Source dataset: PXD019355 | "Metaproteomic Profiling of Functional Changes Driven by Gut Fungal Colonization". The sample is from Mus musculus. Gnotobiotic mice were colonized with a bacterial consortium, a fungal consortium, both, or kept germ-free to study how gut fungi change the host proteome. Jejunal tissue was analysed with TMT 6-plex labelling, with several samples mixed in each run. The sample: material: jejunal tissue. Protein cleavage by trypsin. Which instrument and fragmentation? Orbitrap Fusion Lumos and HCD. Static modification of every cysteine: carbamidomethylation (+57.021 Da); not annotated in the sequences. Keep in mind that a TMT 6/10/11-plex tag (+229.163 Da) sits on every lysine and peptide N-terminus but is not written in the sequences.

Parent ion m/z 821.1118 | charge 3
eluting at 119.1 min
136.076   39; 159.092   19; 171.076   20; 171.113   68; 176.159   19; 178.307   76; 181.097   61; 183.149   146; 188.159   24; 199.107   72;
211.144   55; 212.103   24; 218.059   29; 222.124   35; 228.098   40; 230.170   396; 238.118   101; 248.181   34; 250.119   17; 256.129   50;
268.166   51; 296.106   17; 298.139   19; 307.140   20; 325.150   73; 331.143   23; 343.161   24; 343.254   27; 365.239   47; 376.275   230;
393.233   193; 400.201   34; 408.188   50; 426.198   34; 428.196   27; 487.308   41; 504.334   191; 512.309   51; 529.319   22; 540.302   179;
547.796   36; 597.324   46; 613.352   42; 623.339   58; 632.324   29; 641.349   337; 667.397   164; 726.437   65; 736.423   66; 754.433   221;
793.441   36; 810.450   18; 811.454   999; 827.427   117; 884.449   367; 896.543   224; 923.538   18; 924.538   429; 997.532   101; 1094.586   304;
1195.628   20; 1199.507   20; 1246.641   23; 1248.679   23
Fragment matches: 376.28 [y1 +K] | 504.33 [y2 +Q] | 667.40 [y3 +Y] | 827.43 [y4 +C] | 884.45 [y5 +G] | 997.53 [y6 +L] | 1094.59 [y7 +P] | 547.80 [y7++] | 1195.63 [y8 +T] | 393.23 [b1 +Y] | 540.30 [b2 +F] | 641.35 [b3 +T] | 754.43 [b4 +L] | 811.45 [b5 +G] | 924.54 [b6 +L] | 487.31 [y2-NH3] | 623.34 [b3-H2O] | 736.42 [b4-H2O] | 793.44 [b5-H2O] | 1248.68 [b10-H2O] | 365.24 [a1] | 512.31 [a2] | 613.35 [a3] | 726.44 [a4] | 896.54 [a6] | 171.11 [internal LG] | 181.10 [internal PT-H2O] | 183.15 [internal LP-CO] | 199.11 [internal PT] | 211.14 [internal LP] | 218.06 [internal GC] | 238.12 [internal PTG-H2O] | 256.13 [internal PTG] | 268.17 [internal GLP] | 331.14 [internal LGC] | 343.16 [internal PTGS] | 428.20 [internal PLGC] | 136.08 [imm(Y)] | 230.17 [intact tag]
Possible sequences:
- YFTLGLPTGSTPLGCYQK [99%]
Modifications: only the fixed ones; Elemental formula: C108[13C]8H179N23[15N]2O31S; Precursor mass error: +0.3 ppm; Explained intensity: 88%; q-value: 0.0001; Protein's organism: Mus musculus; Stretches of unproven order: P7-S10